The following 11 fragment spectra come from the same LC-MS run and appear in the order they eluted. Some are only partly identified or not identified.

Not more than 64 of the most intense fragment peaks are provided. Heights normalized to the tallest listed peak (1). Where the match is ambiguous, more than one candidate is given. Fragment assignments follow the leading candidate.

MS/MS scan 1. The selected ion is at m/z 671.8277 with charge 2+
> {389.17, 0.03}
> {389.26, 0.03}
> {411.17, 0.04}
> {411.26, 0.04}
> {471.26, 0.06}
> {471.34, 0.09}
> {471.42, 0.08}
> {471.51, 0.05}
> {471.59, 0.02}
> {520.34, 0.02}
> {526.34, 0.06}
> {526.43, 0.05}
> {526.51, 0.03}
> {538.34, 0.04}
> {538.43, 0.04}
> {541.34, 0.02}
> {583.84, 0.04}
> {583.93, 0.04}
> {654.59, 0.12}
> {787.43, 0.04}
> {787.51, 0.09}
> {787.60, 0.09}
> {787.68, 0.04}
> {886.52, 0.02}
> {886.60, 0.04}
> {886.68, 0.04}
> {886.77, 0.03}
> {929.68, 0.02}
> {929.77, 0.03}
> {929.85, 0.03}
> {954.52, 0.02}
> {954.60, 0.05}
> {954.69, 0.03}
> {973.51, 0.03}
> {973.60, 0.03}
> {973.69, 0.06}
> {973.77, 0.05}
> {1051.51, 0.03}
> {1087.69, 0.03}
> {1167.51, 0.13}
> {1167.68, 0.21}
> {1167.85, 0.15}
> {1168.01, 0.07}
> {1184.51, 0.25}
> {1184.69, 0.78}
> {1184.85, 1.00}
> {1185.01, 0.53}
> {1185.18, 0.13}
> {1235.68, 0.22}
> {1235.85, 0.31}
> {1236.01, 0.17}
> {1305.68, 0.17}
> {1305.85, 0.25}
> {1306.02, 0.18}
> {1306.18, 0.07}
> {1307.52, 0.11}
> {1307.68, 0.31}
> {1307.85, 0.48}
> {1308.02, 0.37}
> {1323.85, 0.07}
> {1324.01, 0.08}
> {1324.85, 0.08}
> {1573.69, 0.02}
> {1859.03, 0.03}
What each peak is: y3 = 389.26; y4 = 526.34; y6 = 787.51; y7 = 886.68; y8 = 973.69; y9 = 1087.69; y10 = 1184.85; b9 = 954.60; y10-NH3 = 1167.68; b6-H2O = 538.34; b10-NH3 = 1051.51
Possible peptides:
1. ASPNSVNFHNQK: 0.90
Molecular formula: C57H87N19O19
Cleavages seen: 7 of 11
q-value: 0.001

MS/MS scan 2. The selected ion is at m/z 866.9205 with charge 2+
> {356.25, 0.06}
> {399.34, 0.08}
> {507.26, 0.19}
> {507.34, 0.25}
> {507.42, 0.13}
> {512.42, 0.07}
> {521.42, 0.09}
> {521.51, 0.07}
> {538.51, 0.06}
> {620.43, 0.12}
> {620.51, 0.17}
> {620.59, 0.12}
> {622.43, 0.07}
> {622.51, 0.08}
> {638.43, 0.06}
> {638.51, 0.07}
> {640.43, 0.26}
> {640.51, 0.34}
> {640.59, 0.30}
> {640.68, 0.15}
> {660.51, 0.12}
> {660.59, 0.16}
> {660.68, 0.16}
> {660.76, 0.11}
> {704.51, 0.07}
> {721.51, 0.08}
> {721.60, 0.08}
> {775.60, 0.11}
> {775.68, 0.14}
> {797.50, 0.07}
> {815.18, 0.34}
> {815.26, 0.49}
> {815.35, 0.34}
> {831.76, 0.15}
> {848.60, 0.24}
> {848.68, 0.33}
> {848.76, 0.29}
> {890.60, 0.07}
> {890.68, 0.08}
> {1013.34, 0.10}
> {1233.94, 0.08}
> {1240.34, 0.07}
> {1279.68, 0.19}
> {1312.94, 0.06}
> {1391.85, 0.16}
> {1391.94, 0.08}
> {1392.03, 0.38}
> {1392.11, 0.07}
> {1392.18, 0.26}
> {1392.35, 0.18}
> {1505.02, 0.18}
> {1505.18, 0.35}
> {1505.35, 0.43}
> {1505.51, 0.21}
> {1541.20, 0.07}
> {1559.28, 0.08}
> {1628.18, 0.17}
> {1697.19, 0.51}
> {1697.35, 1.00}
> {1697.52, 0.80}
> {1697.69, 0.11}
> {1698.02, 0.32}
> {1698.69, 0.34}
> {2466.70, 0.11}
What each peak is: y5 = 660.59; y6 = 775.68; y7 = 890.68; y10 = 1233.94; y12 = 1392.03; y13 = 1505.18; b4 = 399.34; b12-H2O = 1312.94; b14-H2O = 1541.20
Possible peptides:
1. EVIGTNQTDDKELDR: 0.70
2. none of these: 0.30

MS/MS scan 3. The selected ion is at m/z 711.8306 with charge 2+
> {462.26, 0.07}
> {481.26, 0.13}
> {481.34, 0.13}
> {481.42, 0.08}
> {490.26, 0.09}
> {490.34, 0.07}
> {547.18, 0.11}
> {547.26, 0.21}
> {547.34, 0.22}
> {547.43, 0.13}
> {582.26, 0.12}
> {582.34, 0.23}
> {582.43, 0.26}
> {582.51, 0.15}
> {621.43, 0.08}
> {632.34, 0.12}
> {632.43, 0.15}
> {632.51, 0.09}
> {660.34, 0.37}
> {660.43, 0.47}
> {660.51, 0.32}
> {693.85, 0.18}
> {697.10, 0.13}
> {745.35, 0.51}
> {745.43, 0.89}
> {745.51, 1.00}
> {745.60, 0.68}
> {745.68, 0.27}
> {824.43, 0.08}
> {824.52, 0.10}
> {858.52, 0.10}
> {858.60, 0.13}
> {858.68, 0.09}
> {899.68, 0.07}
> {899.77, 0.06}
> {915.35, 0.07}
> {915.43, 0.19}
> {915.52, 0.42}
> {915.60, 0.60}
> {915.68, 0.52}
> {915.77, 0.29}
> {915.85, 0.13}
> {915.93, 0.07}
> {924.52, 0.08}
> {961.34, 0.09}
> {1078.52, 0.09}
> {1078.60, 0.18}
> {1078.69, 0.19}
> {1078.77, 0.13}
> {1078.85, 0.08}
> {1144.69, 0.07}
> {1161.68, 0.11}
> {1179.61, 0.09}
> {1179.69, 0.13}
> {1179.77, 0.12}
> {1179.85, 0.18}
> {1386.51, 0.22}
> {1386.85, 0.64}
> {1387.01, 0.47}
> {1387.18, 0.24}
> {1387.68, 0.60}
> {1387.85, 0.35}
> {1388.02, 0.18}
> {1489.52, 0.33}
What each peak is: y4 = 481.34; y5 = 582.43; y6 = 745.51; y7 = 858.60; y8 = 915.60; y9 = 1078.69; y10 = 1179.85; y10-H2O = 1161.68; b4-H2O = 490.26; b5-H2O = 547.34; b6-H2O = 660.43; b7-NH3 = 824.52; b8-H2O = 924.52; b10-H2O = 1144.69
Possible peptides:
1. ENTYGIYTGYNK: 0.90
Molecular formula: C64H91N15O22
Cleavages seen: 7 of 11
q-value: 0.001

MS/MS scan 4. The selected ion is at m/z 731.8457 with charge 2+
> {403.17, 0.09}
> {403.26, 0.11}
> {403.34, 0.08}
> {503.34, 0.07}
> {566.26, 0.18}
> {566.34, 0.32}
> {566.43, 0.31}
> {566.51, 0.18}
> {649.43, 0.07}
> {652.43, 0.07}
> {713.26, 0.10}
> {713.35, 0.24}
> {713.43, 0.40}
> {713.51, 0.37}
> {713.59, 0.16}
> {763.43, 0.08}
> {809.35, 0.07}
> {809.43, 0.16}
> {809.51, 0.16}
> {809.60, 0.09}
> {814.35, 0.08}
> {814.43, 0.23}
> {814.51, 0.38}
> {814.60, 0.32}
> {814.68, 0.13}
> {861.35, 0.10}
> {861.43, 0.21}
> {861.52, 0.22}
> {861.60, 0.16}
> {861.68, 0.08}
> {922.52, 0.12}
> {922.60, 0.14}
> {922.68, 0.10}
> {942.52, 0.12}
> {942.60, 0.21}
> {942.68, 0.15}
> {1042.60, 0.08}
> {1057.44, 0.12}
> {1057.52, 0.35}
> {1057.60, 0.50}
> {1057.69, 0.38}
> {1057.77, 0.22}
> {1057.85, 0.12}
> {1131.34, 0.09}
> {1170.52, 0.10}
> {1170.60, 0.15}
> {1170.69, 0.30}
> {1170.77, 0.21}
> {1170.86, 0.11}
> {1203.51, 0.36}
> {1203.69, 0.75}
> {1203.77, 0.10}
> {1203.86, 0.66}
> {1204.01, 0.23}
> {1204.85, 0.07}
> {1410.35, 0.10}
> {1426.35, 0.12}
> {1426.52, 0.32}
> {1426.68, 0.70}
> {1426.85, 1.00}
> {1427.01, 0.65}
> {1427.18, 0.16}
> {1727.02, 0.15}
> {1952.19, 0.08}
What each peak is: y3 = 403.26; y4 = 566.34; y5 = 713.43; y6 = 814.51; y7 = 942.60; y8 = 1057.60; y9 = 1170.69; b5 = 649.43; b4-H2O = 503.34; b8-H2O = 1042.60
Possible peptides:
1. EYIDQTFYEVR: 0.90
Molecular formula: C67H95N15O22
Cleavages seen: 7 of 10
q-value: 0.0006

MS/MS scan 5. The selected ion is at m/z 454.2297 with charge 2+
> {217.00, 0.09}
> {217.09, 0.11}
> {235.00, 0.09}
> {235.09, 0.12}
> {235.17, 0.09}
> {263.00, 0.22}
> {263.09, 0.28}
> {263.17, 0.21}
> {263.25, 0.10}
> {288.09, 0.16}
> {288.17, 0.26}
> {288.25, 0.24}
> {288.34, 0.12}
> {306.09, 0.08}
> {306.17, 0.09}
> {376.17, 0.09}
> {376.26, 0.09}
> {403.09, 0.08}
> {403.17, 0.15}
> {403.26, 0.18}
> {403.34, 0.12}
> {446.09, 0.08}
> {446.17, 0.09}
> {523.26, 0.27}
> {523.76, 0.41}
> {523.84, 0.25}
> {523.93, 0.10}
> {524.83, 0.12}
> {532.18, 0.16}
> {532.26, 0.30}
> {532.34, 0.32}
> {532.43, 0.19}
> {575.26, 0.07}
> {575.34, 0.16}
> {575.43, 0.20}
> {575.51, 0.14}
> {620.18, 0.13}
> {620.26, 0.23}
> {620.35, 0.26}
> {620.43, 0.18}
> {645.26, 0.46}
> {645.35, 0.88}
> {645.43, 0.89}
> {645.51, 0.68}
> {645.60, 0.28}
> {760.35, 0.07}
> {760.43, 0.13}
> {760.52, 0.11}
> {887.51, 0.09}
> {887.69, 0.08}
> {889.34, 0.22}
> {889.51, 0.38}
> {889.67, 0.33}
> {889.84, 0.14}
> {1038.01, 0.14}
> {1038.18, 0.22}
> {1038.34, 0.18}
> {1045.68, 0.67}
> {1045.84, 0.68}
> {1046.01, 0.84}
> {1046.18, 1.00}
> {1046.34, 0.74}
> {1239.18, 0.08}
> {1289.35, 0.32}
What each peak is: y2 = 288.17; y3 = 403.26; y4 = 532.34; y5 = 645.43; y6 = 760.43; b2 = 263.09; b3 = 376.17; b5 = 620.35; a2 = 235.09; precursor-NH3++ = 446.09
Possible peptides:
1. FDLEDLR: 0.80
2. none of these: 0.20

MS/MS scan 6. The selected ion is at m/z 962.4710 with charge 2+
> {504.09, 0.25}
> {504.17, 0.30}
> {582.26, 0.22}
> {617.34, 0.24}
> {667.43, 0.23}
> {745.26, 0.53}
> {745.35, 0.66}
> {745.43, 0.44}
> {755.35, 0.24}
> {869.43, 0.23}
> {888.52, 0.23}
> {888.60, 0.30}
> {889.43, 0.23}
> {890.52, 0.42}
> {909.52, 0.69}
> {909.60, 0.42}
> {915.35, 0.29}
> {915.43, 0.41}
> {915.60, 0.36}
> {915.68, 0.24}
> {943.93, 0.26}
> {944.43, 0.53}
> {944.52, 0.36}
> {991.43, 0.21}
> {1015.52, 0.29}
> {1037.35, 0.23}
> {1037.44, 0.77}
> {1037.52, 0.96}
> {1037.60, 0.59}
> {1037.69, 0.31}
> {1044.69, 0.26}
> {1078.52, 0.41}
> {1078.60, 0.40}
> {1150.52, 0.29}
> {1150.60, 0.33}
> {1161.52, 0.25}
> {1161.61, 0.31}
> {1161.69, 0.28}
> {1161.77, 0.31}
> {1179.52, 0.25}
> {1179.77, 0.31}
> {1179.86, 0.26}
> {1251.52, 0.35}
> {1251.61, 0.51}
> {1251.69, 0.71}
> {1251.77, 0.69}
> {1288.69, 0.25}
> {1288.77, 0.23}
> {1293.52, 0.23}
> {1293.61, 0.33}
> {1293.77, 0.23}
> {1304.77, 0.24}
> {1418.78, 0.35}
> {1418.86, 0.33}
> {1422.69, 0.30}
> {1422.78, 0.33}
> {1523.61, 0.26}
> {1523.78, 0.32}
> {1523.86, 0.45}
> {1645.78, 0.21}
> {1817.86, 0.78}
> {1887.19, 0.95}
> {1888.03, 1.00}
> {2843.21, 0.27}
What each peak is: y5 = 582.26; y8 = 915.43; y9 = 1078.52; y10 = 1179.77; y11 = 1293.61; y12 = 1422.78; y13 = 1523.86; b9-H2O = 991.43; b11-H2O = 1161.61; b15-H2O = 1645.78; y6 or b7 = 745.26
Possible peptides:
1. SLSLTENTYGIYTGYNK: 0.90
Molecular formula: C86H130N20O30
Cleavages seen: 7 of 16
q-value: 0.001

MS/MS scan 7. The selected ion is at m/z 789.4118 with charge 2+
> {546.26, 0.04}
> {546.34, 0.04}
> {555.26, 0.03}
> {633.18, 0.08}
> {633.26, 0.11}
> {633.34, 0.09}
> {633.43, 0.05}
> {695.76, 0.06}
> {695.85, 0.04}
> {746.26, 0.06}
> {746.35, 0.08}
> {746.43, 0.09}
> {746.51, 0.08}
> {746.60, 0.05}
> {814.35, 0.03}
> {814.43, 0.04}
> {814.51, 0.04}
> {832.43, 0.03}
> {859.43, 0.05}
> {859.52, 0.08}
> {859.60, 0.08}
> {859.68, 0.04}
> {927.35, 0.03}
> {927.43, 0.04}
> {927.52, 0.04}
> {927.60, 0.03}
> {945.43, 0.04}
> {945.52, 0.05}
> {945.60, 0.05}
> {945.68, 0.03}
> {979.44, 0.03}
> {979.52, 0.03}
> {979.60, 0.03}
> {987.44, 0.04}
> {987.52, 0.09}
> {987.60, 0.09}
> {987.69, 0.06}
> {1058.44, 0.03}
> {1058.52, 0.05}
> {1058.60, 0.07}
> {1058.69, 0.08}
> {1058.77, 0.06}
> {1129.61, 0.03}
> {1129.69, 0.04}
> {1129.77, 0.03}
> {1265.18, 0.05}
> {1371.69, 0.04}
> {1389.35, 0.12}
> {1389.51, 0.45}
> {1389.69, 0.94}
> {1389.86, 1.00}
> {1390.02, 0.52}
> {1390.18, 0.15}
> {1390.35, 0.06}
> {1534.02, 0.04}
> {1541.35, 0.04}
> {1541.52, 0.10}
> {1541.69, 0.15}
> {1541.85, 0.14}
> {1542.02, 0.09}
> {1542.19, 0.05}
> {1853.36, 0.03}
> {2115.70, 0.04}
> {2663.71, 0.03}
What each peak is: y5 = 546.26; y6 = 633.26; y7 = 746.43; y8 = 859.52; y9 = 987.60; y10 = 1058.69; y11 = 1129.69; y13 = 1389.86; b8 = 832.43; b9 = 945.52; y13-H2O = 1371.69; b8-H2O = 814.43; b9-H2O = 927.43
Possible peptides:
1. STPYAAQLISE(cam)AAAK: 0.65
2. none of these: 0.35

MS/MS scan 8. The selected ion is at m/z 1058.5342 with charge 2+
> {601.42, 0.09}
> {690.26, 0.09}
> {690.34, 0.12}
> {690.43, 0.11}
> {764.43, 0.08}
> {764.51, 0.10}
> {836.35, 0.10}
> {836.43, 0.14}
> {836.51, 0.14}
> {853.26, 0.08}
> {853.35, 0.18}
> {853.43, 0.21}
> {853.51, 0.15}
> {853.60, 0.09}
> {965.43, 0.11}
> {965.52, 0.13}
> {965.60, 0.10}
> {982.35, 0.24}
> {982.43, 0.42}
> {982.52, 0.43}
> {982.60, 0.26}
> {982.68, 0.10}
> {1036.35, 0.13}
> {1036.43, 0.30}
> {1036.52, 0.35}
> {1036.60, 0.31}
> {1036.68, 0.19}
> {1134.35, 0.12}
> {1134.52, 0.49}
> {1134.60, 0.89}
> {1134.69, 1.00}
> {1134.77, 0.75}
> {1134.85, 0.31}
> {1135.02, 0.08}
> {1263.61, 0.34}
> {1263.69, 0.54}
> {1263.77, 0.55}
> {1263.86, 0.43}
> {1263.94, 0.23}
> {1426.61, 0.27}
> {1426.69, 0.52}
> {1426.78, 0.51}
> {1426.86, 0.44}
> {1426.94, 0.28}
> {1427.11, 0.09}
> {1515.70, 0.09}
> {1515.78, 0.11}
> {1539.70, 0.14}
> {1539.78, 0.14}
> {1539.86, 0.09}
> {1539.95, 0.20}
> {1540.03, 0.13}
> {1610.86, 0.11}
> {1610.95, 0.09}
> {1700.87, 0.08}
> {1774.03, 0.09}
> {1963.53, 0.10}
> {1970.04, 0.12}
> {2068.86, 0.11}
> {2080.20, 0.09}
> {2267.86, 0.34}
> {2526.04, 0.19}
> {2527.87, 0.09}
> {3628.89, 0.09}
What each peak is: y6 = 601.42; y7 = 764.51; y11 = 1134.69; y12 = 1263.77; y13 = 1426.69; y14 = 1539.95; y15 = 1610.86; y16 = 1774.03; b6 = 690.34; b7 = 853.43; b8 = 982.52; b13 = 1515.78; b15 = 1700.87; b18 = 1970.04; b7-NH3 = 836.43; b8-NH3 = 965.52; b9-NH3 = 1036.52
Possible peptides:
1. NIDYALYEAPTTYGQIGVK: 0.99
Molecular formula: C97H146N22O31
Cleavages seen: 10 of 18
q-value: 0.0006

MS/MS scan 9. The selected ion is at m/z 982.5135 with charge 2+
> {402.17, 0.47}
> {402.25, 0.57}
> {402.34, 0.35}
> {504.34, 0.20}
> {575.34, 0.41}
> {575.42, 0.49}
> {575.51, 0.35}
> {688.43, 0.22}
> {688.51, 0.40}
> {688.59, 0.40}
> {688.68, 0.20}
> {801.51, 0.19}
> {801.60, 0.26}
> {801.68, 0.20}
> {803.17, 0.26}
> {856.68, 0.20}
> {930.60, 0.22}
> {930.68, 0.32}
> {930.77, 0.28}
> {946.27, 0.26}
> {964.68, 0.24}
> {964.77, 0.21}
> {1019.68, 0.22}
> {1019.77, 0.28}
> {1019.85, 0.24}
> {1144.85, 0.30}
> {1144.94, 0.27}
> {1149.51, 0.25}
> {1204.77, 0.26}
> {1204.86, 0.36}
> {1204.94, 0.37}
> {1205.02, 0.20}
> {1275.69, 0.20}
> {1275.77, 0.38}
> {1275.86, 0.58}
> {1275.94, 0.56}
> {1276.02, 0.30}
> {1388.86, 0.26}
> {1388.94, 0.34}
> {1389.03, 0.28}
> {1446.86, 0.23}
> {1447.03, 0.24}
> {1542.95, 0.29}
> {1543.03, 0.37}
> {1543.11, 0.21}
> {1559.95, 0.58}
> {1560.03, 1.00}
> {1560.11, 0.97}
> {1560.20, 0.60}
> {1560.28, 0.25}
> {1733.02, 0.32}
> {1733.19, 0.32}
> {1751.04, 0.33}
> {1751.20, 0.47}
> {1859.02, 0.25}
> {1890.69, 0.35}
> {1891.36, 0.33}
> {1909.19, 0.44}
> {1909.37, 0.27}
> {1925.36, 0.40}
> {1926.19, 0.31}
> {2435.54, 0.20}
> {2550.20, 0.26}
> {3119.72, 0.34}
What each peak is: y4 = 402.25; y8 = 856.68; y9 = 1019.77; y11 = 1204.94; y12 = 1275.86; y13 = 1388.94; b13 = 1447.03; b14 = 1560.03; b14-NH3 = 1542.95
Possible peptides:
1. NDEITLANAYIDLIPSAK with an M+3 precursor: 0.80
2. none of these: 0.20

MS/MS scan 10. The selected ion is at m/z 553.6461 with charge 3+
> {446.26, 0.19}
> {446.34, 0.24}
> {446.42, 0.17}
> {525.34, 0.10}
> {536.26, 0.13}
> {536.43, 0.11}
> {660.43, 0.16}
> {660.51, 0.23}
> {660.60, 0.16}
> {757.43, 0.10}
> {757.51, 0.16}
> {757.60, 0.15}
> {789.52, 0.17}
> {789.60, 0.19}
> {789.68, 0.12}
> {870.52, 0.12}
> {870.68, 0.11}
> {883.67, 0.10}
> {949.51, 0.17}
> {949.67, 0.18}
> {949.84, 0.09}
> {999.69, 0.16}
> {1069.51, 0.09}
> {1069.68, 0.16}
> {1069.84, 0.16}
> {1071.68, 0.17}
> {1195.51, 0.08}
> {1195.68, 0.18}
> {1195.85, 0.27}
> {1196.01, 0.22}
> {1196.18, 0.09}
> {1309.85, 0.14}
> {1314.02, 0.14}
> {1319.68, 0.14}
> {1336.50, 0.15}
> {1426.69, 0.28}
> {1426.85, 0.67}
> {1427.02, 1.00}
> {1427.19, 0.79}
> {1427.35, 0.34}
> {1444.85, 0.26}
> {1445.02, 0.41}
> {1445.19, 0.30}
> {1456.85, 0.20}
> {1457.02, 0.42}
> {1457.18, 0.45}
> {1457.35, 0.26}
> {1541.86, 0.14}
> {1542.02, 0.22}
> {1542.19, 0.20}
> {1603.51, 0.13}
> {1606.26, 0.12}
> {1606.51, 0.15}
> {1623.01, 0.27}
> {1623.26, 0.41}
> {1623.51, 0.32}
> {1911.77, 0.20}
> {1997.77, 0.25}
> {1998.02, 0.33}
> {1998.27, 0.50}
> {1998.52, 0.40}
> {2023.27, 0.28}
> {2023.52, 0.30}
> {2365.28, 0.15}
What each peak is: y4 = 446.34; y6 = 660.51; y7 = 789.60; y13 = 1445.02; b7 = 757.51; b8 = 870.52; b9 = 999.69; b11-H2O = 1195.85
Possible peptides:
1. TILNLSDLETLGLEK: 0.40
2. none of these: 0.60

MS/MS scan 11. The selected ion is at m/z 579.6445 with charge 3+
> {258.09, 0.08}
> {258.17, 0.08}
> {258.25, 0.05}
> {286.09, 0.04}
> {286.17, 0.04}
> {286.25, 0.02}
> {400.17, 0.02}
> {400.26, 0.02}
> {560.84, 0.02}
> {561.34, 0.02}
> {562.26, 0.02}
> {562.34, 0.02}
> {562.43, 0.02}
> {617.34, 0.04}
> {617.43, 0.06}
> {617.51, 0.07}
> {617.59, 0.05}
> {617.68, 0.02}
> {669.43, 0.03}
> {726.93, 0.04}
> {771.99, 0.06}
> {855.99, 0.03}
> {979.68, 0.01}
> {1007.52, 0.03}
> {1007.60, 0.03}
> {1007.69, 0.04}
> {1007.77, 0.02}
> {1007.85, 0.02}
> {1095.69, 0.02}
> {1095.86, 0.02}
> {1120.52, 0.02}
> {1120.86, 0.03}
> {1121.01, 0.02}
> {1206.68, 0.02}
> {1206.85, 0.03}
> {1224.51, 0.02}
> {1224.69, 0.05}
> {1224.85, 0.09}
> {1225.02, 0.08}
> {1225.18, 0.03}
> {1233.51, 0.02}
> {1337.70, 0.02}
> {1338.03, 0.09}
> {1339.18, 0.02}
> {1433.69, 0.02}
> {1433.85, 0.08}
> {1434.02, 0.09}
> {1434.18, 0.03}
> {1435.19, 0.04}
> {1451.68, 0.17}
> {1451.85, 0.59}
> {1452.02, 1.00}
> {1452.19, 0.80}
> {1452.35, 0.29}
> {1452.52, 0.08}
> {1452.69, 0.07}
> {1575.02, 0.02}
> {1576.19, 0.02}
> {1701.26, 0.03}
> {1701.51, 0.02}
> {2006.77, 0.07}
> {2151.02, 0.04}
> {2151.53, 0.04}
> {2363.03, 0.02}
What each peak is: y5 = 617.51; y9 = 1095.86; y10 = 1224.85; y11 = 1338.03; y12 = 1452.02; b2 = 286.17; b8 = 1007.69; b9 = 1120.86; b9++ = 560.84; y10-H2O = 1206.85; y12-H2O = 1434.02; a2 = 258.17; y11 iso1 = 1339.18
Possible peptides:
1. (cam)-DINIEDHLIDTILR: 0.35
2. none of these: 0.65

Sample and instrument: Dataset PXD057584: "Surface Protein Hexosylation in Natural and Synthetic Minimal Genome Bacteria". Species listed for the study: Mycoplasmoides genitalium G37 and Mycoplasma mycoides subsp. capri str. GM12. Conditions of this sample: strain: JCVI-Syn3A; material: membrane-enriched cell fraction; genotype: synthetic minimal genome; medium: SP4 medium with 3 mg/mL maltose; time: stationary phase; extract: trypsin/Lys-C digest, C18 cleanup. Digestion enzyme: trypsin. Spectrometer: LTQ Orbitrap Velos Pro. Expect fragment mass errors of up to 0.5 m/z.